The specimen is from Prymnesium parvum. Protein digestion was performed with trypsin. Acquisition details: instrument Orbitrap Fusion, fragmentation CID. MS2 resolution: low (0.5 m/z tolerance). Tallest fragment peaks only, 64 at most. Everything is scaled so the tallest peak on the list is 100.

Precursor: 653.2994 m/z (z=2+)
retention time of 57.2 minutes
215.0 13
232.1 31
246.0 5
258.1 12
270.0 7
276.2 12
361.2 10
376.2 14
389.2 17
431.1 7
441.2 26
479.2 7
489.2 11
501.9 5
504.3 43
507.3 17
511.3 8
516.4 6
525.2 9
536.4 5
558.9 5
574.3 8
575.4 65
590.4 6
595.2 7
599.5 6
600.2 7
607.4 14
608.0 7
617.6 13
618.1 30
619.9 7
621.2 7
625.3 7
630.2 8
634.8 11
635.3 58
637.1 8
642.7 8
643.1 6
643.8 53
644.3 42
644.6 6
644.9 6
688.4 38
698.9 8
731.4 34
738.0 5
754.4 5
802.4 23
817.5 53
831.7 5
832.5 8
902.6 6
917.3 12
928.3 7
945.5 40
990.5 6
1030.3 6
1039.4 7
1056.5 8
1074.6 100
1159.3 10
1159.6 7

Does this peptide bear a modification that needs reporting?
Yes. Present: carbamidomethylation on C2.

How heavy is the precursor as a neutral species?
1304.584 Da, found by subtracting 1.00728 from the m/z and multiplying the difference by 2.

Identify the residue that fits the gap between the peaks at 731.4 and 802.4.
The interval measures 71.0 and matches alanine (A), residue mass 71.0.

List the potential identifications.
AC(cam)EQEIADLEK
Probability: 0.99

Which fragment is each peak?
y2 at 276.2 | y3 at 389.2 | y4 at 504.3 | y5 at 575.4 | y6 at 688.4 | y7 at 817.5 | y8 at 945.5 | y9 at 1074.6 | b2 at 232.1 | b3 at 361.2 | b4 at 489.2 | b6 at 731.4 | b7 at 802.4 | b8 at 917.3 | b10 at 1159.6 | y2-H2O at 258.1 | y9-H2O at 1056.5 | a5 at 590.4 | y10 2+ or b5 at 618.1 | parent-H2O 2+ at 644.3

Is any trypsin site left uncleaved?
The peptide contains none.

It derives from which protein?
serine--tRNA ligase (AB1Y20_003717, A0AB34J7L4), residues 83 to 93.

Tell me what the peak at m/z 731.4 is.
The peak at m/z 731.4 is b6: the first 6 residues (ACEQEI), charge 1+.